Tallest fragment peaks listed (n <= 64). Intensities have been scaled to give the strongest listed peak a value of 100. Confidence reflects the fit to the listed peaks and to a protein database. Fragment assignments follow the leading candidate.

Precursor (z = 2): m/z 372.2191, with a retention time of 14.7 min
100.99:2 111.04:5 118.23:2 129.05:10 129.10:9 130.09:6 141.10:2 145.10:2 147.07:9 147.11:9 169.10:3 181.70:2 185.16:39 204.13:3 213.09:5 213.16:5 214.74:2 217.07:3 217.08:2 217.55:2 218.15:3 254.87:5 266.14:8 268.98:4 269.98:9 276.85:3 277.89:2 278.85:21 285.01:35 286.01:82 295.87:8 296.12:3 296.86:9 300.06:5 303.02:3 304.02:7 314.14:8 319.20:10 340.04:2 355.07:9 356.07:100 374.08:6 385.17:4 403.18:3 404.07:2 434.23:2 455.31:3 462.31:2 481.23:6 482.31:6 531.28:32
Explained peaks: 147.11 -> y1, 218.15 -> y2, 319.20 -> y3, 434.23 -> y4, 531.28 -> y5, 266.14 -> y5 2+, 213.16 -> b2, 129.10 -> y1-H2O, 130.09 -> y1-NH3, 185.16 -> a2, 296.12 -> internal PDT-H2O, 314.14 -> internal PDT, 385.17 -> internal PDTA
Rank 1: VIPDTAK (98%)
Elemental formula: C33H58N8O11 | Mass error: +1.5 ppm | Explained intensity: 27% | From protein: Co-chaperonin GroES (groES, P9WPE5) | Protein's organism: Mycobacterium tuberculosis | Neutral mass: 742.424 Da | Cleavage: one end was not made by the enzyme

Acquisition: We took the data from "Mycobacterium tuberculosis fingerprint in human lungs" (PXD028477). Species in the dataset: Homo sapiens and Mycobacterium tuberculosis H37Rv. Conditions of this sample: material: exhaled breath condensate; extract: total protein, trypsin digest. Protease used: trypsin. Note that the instrument was Q Exactive HF-X.